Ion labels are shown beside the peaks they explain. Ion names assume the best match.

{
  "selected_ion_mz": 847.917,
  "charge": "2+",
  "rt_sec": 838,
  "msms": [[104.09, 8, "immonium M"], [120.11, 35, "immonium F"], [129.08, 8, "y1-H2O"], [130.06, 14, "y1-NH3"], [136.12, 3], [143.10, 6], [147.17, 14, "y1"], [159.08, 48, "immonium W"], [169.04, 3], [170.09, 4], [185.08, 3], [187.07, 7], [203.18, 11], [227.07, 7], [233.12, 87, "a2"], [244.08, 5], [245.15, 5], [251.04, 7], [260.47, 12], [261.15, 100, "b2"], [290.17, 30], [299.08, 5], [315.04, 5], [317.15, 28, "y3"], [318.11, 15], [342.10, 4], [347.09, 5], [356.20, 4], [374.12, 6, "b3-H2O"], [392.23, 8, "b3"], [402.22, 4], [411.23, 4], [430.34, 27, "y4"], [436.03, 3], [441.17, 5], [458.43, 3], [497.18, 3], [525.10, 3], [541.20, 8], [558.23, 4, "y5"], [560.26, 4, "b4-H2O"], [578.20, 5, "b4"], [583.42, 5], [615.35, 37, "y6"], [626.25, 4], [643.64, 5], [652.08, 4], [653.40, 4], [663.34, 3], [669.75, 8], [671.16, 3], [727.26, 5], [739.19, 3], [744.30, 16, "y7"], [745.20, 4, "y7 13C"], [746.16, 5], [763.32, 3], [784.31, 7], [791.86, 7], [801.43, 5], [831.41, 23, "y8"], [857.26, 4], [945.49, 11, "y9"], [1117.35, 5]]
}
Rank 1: LFMWGDNSEGQIGLK (confidence 0.99)
Modified residues: none
Elemental formula: C76H115N19O23S
Calculated mass: 1693.8134 Da
Share of listed intensity explained: 65%
Backbone bonds with an ion: 11 of 14
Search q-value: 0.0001
Observed mass: 1693.819 Da
Residues the ladder does not order: L1-F2, G5-D6, G13-L14

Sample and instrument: The enzyme used for digestion was trypsin. MS/MS acquired on Orbitrap Fusion Lumos. Fragment masses are of low resolution, good to about 0.5 m/z.